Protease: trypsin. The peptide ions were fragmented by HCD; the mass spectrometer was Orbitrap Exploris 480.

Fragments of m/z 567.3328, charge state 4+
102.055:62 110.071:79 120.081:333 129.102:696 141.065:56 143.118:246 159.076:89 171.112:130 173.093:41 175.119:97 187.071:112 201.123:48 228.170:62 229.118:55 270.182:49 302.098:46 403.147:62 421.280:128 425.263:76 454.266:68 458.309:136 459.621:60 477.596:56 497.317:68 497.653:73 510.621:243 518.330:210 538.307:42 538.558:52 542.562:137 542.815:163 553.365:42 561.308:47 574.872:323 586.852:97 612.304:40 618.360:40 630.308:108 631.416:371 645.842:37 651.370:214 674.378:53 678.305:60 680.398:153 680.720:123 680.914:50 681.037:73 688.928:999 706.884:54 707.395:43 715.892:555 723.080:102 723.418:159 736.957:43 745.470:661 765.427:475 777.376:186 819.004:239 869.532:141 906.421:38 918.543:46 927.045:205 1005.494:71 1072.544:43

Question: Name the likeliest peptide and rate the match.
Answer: VKGEDTFLDLIVRQVKHLR (99%)

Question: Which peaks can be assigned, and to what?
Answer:
y11^2 688.93
y12^2 745.47
y10^2 631.42
imm. F 120.08
y9^2 574.87
y13^2 819.00
y8^2 518.33
y15^2 927.05
b7 777.38
y18^4+i 542.82
y18^3+i 723.42
y14^2 869.53
y18^4 542.56
y10^3 421.28
int GE 187.07
b6 630.31
y18^3 723.08
y1 175.12
int GE-28 159.08
imm. H 110.07
y3 425.26
y12^3+i 497.65
b9 1005.49
y12^3 497.32
b2 228.17
int GEDT 403.15
imm. E 102.06
y11^3 459.62
int LD 229.12
int LD-28 201.12
int GED 302.10
y15-17^2 918.54
y12-17^2 736.96
y4 553.37
b6-18 612.30
y15^3 618.36